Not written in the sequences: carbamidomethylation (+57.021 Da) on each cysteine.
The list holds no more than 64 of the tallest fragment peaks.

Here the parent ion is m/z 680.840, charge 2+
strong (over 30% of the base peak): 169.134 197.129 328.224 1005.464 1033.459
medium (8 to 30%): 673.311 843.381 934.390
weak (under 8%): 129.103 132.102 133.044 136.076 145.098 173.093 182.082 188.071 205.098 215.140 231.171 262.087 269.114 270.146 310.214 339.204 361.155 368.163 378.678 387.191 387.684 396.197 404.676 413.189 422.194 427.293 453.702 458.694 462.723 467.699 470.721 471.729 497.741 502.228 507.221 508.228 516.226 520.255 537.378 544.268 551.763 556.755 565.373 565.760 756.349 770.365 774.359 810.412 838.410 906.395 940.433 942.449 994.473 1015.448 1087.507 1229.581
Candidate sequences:
* GGARMAETCVPVL [0.99]
Molecular formula: C56H97N17O18S2
From protein: Uromodulin (UMOD, P07911)
Neutral mass: 1359.665 Da
Identified fragments: b10 at 1033.459, a10 at 1005.464, y3 at 328.224, internal VP at 197.129, internal VP-CO at 169.134, b9 at 934.390, b7 at 673.311, y2 at 231.171, b9^2 at 467.699, b8 at 774.359, b11^2 at 565.760, b9-H2O^2 at 458.694, y4 at 427.293, imm. C(cam) at 133.044, a9 at 906.395, b6 at 544.268, b8-H2O at 756.349, internal TC at 262.087, b10-H2O^2 at 508.228, y3-H2O at 310.214, b10-H2O at 1015.448, b12 at 1229.581, b8-H2O^2 at 378.678, b8^2 at 387.684, b11-H2O^2 at 556.755, internal TCV at 361.155, y1 at 132.102

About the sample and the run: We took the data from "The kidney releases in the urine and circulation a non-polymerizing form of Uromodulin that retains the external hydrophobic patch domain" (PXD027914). The sample originates from Homo sapiens. Experimental condition: method: Orbitrap Fusion Lumos, chymotrypsin digest, EThcD. The proteins had been digested by chymotrypsin. Precursors were fragmented using HCD.